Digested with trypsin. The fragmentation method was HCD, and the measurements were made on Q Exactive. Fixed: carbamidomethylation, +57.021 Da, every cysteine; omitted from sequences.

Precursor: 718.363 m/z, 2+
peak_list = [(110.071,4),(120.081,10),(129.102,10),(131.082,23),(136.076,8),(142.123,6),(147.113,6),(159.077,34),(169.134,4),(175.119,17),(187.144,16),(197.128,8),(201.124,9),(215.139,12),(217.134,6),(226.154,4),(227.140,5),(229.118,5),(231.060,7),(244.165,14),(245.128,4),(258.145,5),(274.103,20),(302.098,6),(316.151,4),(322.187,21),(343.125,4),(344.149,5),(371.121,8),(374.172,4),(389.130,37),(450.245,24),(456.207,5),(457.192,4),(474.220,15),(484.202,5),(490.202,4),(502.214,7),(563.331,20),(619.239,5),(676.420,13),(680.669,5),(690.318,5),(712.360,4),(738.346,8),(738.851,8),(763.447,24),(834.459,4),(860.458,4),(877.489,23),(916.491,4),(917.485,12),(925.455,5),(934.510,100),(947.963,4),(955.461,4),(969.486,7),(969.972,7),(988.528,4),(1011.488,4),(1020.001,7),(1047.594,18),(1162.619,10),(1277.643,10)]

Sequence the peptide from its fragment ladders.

At charge 2+, a precursor m/z of 718.363 gives a neutral mass of 1434.711 Da.

y series, C-terminal end first, starting from the mass of water plus a proton (19.018):
y1 175.119: +156.101 = R
y2 322.187: +147.068 = F
y3 450.245: +128.058 = Q
y4 563.331: +113.086 = L/I
y5 676.420: +113.089 = L/I
y6 763.447: +87.027 = S
y7 877.489: +114.042 = N
y8 934.510: +57.021 = G
y9 1047.594: +113.084 = L/I
y10 1162.619: +115.025 = D
y11 1277.643: +115.024 = D
The gap from the last y ion to the whole peptide (MH+) is 158.08, which corresponds to a gap that fits A + S, or G + T (order open)

b series, read from the N-terminus, starting from a proton (1.007):
b2 159.077: +158.070 = a gap that fits A + S, or G + T (order open)
b3 274.103: +115.026 = D
b4 389.130: +115.027 = D
b5 502.214: +113.084 = L/I

These singly charged ions give only part of the sequence: <158.070>DDLGNSLLQFR. L stands for leucine or isoleucine, which have the same mass.

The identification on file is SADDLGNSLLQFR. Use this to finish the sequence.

- SA: calculated 158.069, observed 158.070
Peptide mass: 1434.710 Da (calculated).

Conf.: 99%
Fragment assignments:
175.119	y1 +R
322.187	y2 +F
450.245	y3 +Q
563.331	y4 +L
676.420	y5 +L
763.447	y6 +S
877.489	y7 +N
934.510	y8 +G
1047.594	y9 +L
1162.619	y10 +D
1277.643	y11 +D
159.077	b2 +SA
274.103	b3 +D
389.130	b4 +D
502.214	b5 +L
860.458	y7-NH3
916.491	y8-H2O
917.485	y8-NH3
371.121	b4-H2O
484.202	b5-H2O
131.082	a2
474.220	a5
201.124	int(SL)
229.118	int(DL)
231.060	int(DD)
302.098	int(ADD)
120.081	immonium F